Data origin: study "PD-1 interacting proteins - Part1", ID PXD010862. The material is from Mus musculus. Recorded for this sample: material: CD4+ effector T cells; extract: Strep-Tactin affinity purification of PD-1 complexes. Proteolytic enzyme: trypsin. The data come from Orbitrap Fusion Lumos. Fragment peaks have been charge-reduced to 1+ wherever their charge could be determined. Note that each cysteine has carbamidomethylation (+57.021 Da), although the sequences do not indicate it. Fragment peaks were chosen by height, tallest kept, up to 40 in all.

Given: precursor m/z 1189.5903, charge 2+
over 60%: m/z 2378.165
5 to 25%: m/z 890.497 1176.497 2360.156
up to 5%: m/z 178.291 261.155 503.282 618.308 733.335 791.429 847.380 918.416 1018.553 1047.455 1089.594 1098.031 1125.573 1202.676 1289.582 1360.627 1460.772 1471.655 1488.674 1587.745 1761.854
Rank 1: LASYLDKVQALEEANN[Deamidated]DLENK
Estimated confidence: 0.98
Modifications: deamidation on N16
Calculated mass: 2377.1649 Da
Precursor error: +0.5 ppm
Share of listed intensity explained: 92%
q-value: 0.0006
Source protein: Keratin, type I cytoskeletal 9 (KRT9, P35527)
Location: 164-184
Assignments: 2378.165 [parent], 890.497 [b8], 1176.497 [y10], 618.308 [y5], 1587.745 [y14], 1488.674 [y13], 1289.582 [y11], 1018.553 [b9], 1471.655 [y13-17], 1202.676 [b11], 261.155 [y2], 733.335 [y6], 1047.455 [y9], 918.416 [y8], 503.282 [y4], 1360.627 [y12], 791.429 [b7], 1460.772 [b13], 1089.594 [b10], 847.380 [y7]